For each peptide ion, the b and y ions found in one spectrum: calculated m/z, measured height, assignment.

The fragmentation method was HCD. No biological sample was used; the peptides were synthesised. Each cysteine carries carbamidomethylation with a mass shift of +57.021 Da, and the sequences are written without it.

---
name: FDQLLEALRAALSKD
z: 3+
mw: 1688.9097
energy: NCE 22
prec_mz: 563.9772
data:
  - [134.045, 2.8, "y1"]
  - [262.140, 2.2, "y2"]
  - [263.103, 44.3, "b2"]
  - [349.172, 3.6, "y3"]
  - [380.719, 4.8, "y7²⁺"]
  - [391.161, 24.9, "b3"]
  - [437.261, 4.5, "y8²⁺"]
  - [462.256, 3.8, "y4"]
  - [472.780, 17.9, "y9²⁺"]
  - [504.245, 14.2, "b4"]
  - [533.293, 1.6, "y5"]
  - [537.301, 43.1, "y10²⁺"]
  - [543.801, 6.1, "b9²⁺"]
  - [579.319, 3.5, "b10²⁺"]
  - [593.843, 100.0, "y11²⁺"]
  - [604.330, 3.5, "y6"]
  - [614.838, 5.6, "b11²⁺"]
  - [617.329, 5.9, "b5"]
  - [650.385, 65.0, "y12²⁺"]
  - [671.380, 2.7, "b12²⁺"]
  - [714.414, 92.7, "y13²⁺"]
  - [746.372, 2.3, "b6"]
  - [771.928, 39.6, "y14²⁺"]
  - [778.943, 0.8, "b14²⁺"]
  - [930.493, 0.7, "b8"]

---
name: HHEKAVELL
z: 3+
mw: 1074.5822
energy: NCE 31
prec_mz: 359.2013
data:
  - [132.102, 100.0, "y1"]
  - [138.066, 4.8, "b2²⁺"]
  - [245.186, 5.4, "y2"]
  - [266.635, 5.6, "b4²⁺"]
  - [275.125, 87.5, "b2"]
  - [302.154, 13.4, "b5²⁺"]
  - [351.688, 12.0, "b6²⁺"]
  - [404.168, 27.0, "b3"]
  - [416.209, 7.1, "b7²⁺"]
  - [472.751, 3.1, "b8²⁺"]
  - [532.263, 11.6, "b4"]
  - [603.300, 12.9, "b5"]
  - [702.368, 7.3, "b6"]
  - [831.411, 7.6, "b7"]

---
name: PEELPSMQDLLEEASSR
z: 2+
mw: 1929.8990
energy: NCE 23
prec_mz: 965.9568
data:
  - [175.119, 1.3, "y1"]
  - [227.103, 9.1, "b2"]
  - [262.151, 1.2, "y2"]
  - [349.183, 3.9, "y3"]
  - [356.145, 19.9, "b3"]
  - [420.220, 4.7, "y4"]
  - [469.229, 61.4, "b4"]
  - [549.263, 5.7, "y5"]
  - [566.282, 3.8, "b5"]
  - [653.314, 1.1, "b6"]
  - [678.305, 6.2, "y6"]
  - [731.846, 16.6, "y13²⁺"]
  - [784.355, 4.9, "b7"]
  - [788.388, 10.9, "y14²⁺"]
  - [791.389, 5.6, "y7"]
  - [852.909, 3.5, "y15²⁺"]
  - [904.473, 5.0, "y8"]
  - [912.413, 3.1, "b8"]
  - [917.430, 2.7, "y16²⁺"]
  - [1019.500, 6.9, "y9"]
  - [1027.440, 4.4, "b9"]
  - [1140.524, 2.4, "b10"]
  - [1147.559, 9.8, "y10"]
  - [1253.608, 4.2, "b11"]
  - [1278.599, 2.5, "y11"]
  - [1365.631, 5.9, "y12"]
  - [1382.651, 3.0, "b12"]
  - [1462.684, 100.0, "y13"]
  - [1511.693, 3.0, "b13"]
  - [1575.768, 6.3, "y14"]
  - [1582.730, 2.9, "b14"]
  - [1669.763, 1.2, "b15"]
  - [1704.811, 3.3, "y15"]

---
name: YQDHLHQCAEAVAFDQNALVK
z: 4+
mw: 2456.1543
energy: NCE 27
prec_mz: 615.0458
data:
  - [147.113, 8.6, "y1"]
  - [246.181, 6.0, "y2"]
  - [292.129, 1.3, "b2"]
  - [336.706, 1.9, "y6²⁺"]
  - [359.265, 4.4, "y3"]
  - [394.219, 4.1, "y7²⁺"]
  - [428.181, 1.8, "b10³⁺"]
  - [430.302, 3.3, "y4"]
  - [451.860, 1.1, "b11³⁺"]
  - [467.753, 11.5, "y8²⁺"]
  - [503.272, 2.7, "y9²⁺"]
  - [541.727, 2.6, "b8²⁺"]
  - [544.345, 10.3, "y5"]
  - [577.246, 5.5, "b9²⁺"]
  - [641.767, 30.5, "b10²⁺"]
  - [657.299, 1.6, "b5"]
  - [672.404, 15.0, "y6"]
  - [676.627, 2.8, "b17³⁺"]
  - [677.286, 100.0, "b11²⁺"]
  - [700.306, 3.8, "b18³⁺"]
  - [726.820, 46.0, "b12²⁺"]
  - [762.338, 38.2, "b13²⁺"]
  - [765.371, 1.6, "y20³⁺"]
  - [787.431, 31.2, "y7"]
  - [835.873, 3.0, "b14²⁺"]
  - [893.386, 2.2, "b15²⁺"]
  - [934.499, 16.6, "y8"]
  - [1005.536, 6.1, "y9"]

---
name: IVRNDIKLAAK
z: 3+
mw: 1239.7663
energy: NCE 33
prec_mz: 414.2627
data:
  - [147.113, 22.3, "y1"]
  - [201.639, 0.3, "y4²⁺"]
  - [213.160, 2.7, "b2"]
  - [218.150, 20.2, "y2"]
  - [242.156, 0.3, "b4²⁺"]
  - [265.687, 3.8, "y5²⁺"]
  - [289.187, 20.1, "y3"]
  - [299.669, 5.4, "b5²⁺"]
  - [322.229, 9.3, "y6²⁺"]
  - [369.261, 4.4, "b3"]
  - [379.742, 0.3, "y7²⁺"]
  - [402.271, 37.4, "y4"]
  - [420.259, 2.4, "b7²⁺"]
  - [476.801, 6.6, "b8²⁺"]
  - [483.304, 3.8, "b4"]
  - [512.319, 3.2, "b9²⁺"]
  - [514.814, 4.1, "y9²⁺"]
  - [530.366, 23.5, "y5"]
  - [547.838, 0.9, "b10²⁺"]
  - [564.348, 11.8, "y10²⁺"]
  - [598.331, 100.0, "b5"]
  - [643.450, 0.9, "y6"]
  - [711.415, 14.5, "b6"]
  - [758.477, 0.2, "y7"]
  - [839.510, 5.6, "b7"]
  - [872.520, 0.3, "y8"]

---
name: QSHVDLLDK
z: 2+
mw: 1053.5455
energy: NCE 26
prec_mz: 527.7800
data:
  - [147.113, 41.3, "y1"]
  - [216.098, 13.2, "b2"]
  - [262.140, 50.2, "y2"]
  - [353.157, 10.2, "b3"]
  - [375.224, 14.4, "y3"]
  - [420.235, 100.0, "y7²⁺"]
  - [452.225, 5.7, "b4"]
  - [463.751, 29.2, "y8²⁺"]
  - [488.308, 47.9, "y4"]
  - [567.252, 8.6, "b5"]
  - [603.335, 50.5, "y5"]
  - [680.336, 10.5, "b6"]
  - [702.403, 43.9, "y6"]
  - [793.420, 9.5, "b7"]
  - [839.462, 49.4, "y7"]
  - [908.447, 14.8, "b8"]
  - [926.494, 11.0, "y8"]

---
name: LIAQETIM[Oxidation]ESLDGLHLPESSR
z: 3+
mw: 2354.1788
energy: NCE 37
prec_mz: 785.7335
data:
  - [175.119, 9.5, "y1"]
  - [227.175, 30.5, "b2"]
  - [262.151, 2.3, "y2"]
  - [298.213, 5.4, "b3"]
  - [349.183, 12.0, "y3"]
  - [413.214, 3.5, "y7²⁺"]
  - [426.271, 2.2, "b4"]
  - [478.226, 4.0, "y4"]
  - [498.267, 5.4, "y9²⁺"]
  - [555.314, 1.4, "b5"]
  - [555.781, 2.8, "y10²⁺"]
  - [575.278, 100.0, "y5"]
  - [655.839, 4.8, "y12²⁺"]
  - [688.362, 28.4, "y6"]
  - [720.360, 3.2, "y13²⁺"]
  - [793.878, 5.8, "y14²⁺"]
  - [825.421, 28.3, "y7"]
  - [850.420, 2.9, "y15²⁺"]
  - [900.943, 1.3, "y16²⁺"]
  - [938.505, 4.7, "y8"]
  - [939.487, 1.8, "b17²⁺"]
  - [965.465, 1.9, "y17²⁺"]
  - [995.527, 27.8, "y9"]
  - [1047.525, 1.4, "b19²⁺"]
  - [1110.554, 13.3, "y10"]
  - [1223.638, 8.3, "y11"]
  - [1310.670, 8.8, "y12"]
  - [1439.713, 6.0, "y13"]
  - [1586.748, 2.6, "y14"]

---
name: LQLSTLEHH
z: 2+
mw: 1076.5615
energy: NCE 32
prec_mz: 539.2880
data:
  - [156.077, 33.1, "y1"]
  - [242.150, 100.0, "b2"]
  - [293.136, 24.6, "y2"]
  - [355.234, 8.8, "b3"]
  - [362.175, 5.9, "y6²⁺"]
  - [418.717, 4.0, "y7²⁺"]
  - [422.178, 13.2, "y3"]
  - [535.262, 13.8, "y4"]
  - [636.310, 20.3, "y5"]
  - [723.342, 62.8, "y6"]
  - [836.426, 98.2, "y7"]
  - [964.485, 4.5, "y8"]

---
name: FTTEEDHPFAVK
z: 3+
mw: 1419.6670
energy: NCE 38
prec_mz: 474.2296
data:
  - [147.113, 100.0, "y1"]
  - [246.181, 31.1, "y2"]
  - [249.123, 27.5, "b2"]
  - [281.173, 9.8, "y5²⁺"]
  - [317.218, 20.6, "y3"]
  - [464.287, 18.4, "y4"]
  - [561.340, 89.2, "y5"]
  - [586.783, 11.6, "y10²⁺"]
  - [698.398, 15.0, "y6"]
  - [813.425, 14.1, "y7"]
  - [942.468, 20.1, "y8"]
  - [1071.510, 13.8, "y9"]